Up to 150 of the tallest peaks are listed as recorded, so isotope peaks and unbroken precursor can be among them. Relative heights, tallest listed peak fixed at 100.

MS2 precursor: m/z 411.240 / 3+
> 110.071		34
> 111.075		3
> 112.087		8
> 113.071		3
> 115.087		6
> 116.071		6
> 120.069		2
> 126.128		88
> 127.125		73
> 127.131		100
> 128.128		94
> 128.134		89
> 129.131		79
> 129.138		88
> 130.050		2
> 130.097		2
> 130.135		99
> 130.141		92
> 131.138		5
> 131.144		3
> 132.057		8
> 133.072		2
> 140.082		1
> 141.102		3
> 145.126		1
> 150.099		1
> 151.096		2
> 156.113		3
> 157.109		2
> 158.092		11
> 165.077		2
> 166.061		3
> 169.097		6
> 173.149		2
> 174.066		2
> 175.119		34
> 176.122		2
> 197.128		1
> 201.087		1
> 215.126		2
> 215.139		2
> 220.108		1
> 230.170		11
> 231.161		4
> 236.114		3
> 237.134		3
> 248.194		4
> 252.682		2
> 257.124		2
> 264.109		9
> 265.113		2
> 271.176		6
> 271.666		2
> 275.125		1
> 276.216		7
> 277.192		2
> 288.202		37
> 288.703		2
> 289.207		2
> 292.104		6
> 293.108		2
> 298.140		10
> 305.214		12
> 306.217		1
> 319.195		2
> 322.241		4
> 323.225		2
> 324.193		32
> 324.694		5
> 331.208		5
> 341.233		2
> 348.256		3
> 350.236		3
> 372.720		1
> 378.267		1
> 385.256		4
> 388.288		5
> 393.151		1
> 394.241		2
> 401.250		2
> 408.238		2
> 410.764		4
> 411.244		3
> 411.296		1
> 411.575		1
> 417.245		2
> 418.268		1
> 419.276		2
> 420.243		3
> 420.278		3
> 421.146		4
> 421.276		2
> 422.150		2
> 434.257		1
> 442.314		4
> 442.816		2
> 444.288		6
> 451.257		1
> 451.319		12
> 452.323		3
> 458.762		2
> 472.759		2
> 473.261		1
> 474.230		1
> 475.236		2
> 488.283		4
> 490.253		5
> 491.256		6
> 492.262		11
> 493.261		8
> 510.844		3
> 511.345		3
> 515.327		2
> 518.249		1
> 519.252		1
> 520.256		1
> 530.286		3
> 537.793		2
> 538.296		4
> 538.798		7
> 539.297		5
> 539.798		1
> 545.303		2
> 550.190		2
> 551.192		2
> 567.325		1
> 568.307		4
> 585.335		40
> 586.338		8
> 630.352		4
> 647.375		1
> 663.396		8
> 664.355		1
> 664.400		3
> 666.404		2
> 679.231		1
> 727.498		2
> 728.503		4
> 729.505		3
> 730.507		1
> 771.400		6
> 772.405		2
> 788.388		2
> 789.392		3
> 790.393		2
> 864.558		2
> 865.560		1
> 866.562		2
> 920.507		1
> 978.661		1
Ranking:
1. (tmtpro)-RADPAELR [0.99]
PTMs: a TMTpro tag on the N-terminus; Formula: C46[13C]7H91N15[15N]2O16; Intensity explained: 74%; Protein match: Electrogenic aspartate/glutamate antiporter SLC25A13, mitochondrial (SLC25A13, Q9UJS0); Organism: Homo sapiens; Measured neutral mass: 1230.698 Da; Stretches of unproven order: A2-D3
Identified fragments: 127.131 [tag reporter] | 130.135 [tag reporter] | 128.128 [tag reporter] | 130.141 [tag reporter] | 128.134 [tag reporter] | 126.128 [tag reporter] | 129.138 [tag reporter] | 129.131 [tag reporter] | 127.125 [tag reporter] | 585.335 [y5] | 288.202 [y2] | 175.119 [y1] | 324.193 [b3++] | 305.214 [intact tag] | 158.092 [y1-NH3] | 298.140 [internal PAE] | 112.087 [immonium R-NH3] | 586.338 [y5 iso1] | 271.176 [y2-NH3] | 771.400 [y7] | 131.138 [tag reporter] | 324.694 [b3++ iso1] | 231.161 [b1++] | 568.307 [y5-NH3] | 488.283 [y4] | 630.352 [b3-NH3] | 131.144 [tag reporter] | 289.207 [y2 iso1] | 408.238 [b5++] | 417.245 [y3] | 472.759 [b6++] | 176.122 [y1 iso1] | 515.327 [b2-NH3] | 157.109 [y1-H2O] | 772.405 [y7 iso1] | 372.720 [b4++] | 567.325 [y5-H2O] | 473.261 [b6++ iso1] | 647.375 [b3] | 306.217 [intact tag iso1]

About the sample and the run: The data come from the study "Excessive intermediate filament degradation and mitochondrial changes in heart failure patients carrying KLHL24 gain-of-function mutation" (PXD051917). Species sampled: Homo sapiens. The study asks how a gain-of-function mutation in the ubiquitin ligase adaptor KLHL24 causes heart failure. It compares patient-derived induced pluripotent stem cell cardiomyocytes carrying the mutation with gene-repaired isogenic controls by TMT proteomics, and patient left ventricle tissue with control tissue by label-free proteomics. Proteins were cut into peptides with trypsin. The spectra come from Orbitrap Exploris 480, and fragmentation was by HCD.